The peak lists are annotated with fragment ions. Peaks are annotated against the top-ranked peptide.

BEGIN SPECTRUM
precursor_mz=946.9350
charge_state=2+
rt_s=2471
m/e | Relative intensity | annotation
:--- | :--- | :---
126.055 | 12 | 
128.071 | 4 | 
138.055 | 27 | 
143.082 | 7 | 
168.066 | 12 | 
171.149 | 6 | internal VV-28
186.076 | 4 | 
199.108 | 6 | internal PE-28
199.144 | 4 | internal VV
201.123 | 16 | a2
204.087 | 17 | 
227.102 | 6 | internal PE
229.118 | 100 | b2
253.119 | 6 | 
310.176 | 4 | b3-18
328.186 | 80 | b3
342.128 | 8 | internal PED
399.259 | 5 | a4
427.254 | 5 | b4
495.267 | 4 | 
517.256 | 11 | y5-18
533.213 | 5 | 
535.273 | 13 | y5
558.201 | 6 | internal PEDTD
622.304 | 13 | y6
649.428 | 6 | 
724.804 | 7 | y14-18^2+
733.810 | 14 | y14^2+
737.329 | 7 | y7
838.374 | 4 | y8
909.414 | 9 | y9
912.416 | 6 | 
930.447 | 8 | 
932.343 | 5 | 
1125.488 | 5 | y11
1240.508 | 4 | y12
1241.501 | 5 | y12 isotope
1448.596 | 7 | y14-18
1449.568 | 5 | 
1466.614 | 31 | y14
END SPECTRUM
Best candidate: VEVVPEDTDATDSP[+15.9949]STSK
Estimated probability: 70%

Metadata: Species of origin: Drosophila melanogaster. enzyme=trypsin. Run on Q Exactive, fragmented with HCD.